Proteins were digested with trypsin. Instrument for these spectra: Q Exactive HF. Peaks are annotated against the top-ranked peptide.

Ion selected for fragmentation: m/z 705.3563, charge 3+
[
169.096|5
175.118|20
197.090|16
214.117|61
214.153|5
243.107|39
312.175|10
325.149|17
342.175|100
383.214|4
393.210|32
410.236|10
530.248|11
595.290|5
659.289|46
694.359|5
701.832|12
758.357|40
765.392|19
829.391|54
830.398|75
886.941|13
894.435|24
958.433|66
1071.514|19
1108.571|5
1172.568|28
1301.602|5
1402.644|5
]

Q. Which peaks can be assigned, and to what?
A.
ion	m/z
y1	175.118
b2-NH3	197.090
b2	214.117
internal NQ	243.107
y2	312.175
b3-NH3	325.149
b3	342.175
y3	383.214
y4	530.248
y5-CH4SO	595.290
y5	659.289
y6-CH4SO	694.359
y12++	701.832
y6	758.357
y7-CH4SO	765.392
y7	829.391
y15++	830.398
y16++	886.941
y8-CH4SO	894.435
y8	958.433
y9	1071.514
y10-CH4SO	1108.571
y10	1172.568
y11	1301.602
y12	1402.644

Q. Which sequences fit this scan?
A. VNQIGSLTETLEAVEM[+15.9949]AHR
Est. probability: 99%
Other candidates: nothing close

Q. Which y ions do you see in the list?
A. y1, y2, y3, y4, y5, y6, y7, y8, y9, y10, y11, y12, y15 and y16.

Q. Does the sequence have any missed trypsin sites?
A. Zero missed sites.

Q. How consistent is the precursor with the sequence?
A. -0.1 ppm, based on a calculated m/z of 705.3564.

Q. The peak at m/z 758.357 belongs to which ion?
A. Assignment for m/z 758.357: y6, i.e. the last 6 residues (VEMAHR), charge 1+.